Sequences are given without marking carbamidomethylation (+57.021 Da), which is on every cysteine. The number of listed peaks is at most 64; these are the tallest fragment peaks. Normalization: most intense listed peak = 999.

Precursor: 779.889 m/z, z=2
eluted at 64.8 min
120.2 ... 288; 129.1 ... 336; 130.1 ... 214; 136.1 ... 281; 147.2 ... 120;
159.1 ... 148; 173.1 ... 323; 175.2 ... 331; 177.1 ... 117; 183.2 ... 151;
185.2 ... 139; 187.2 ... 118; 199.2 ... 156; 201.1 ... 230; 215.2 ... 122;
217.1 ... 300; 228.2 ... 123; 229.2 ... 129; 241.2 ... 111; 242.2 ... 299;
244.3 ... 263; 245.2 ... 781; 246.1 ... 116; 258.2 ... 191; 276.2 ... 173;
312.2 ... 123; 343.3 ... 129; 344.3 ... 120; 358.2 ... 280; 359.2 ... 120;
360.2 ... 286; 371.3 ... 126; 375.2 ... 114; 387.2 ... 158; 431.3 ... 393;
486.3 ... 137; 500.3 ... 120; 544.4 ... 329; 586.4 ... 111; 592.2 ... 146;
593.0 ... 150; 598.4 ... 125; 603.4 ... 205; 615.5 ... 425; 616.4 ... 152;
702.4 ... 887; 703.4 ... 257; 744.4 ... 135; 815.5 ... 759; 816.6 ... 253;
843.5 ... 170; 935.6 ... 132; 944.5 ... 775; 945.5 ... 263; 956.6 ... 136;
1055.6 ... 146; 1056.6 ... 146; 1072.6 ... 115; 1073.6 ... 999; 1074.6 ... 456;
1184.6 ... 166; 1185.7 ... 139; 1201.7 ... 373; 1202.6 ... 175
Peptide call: DELQEELSALAGQR - 99%
Mods: none
Calculated monoisotopic mass: 1557.7635 Da
Matched intensity: 59%
Cleavages seen: 11 of 13
From protein: Uncharacterized protein (A0A913XA20)
Taxon: Exaiptasia diaphana
Order not fixed by the main ion series: D1-E2, G12-Q13
Explained peaks: 175.2 y1 | 217.1 a2 | 245.2 b2 | 358.2 b3 | 360.2 y3 | 431.3 y4 | 486.3 b4 | 544.4 y5 | 598.4 b5-NH3 or y6-NH3 | 615.5 y6 | 616.4 y6 13C | 702.4 y7 | 703.4 y7 13C | 744.4 b6 | 815.5 y8 | 816.6 y8 13C | 944.5 y9 | 945.5 y9 13C | 1055.6 y10-H2O | 1073.6 y10 | 1074.6 y10 13C | 1184.6 y11-NH3 | 1185.7 y11-NH3 13C | 1201.7 y11 | 1202.6 y11 13C

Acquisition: Sample: Exaiptasia diaphana. Recorded for this sample: material: host tissue fraction (symbionts removed). Protease for the digest: trypsin. Spectra were acquired by HCD fragmentation; the instrument was Orbitrap Fusion Lumos. MS2 resolution: low (0.5 m/z tolerance).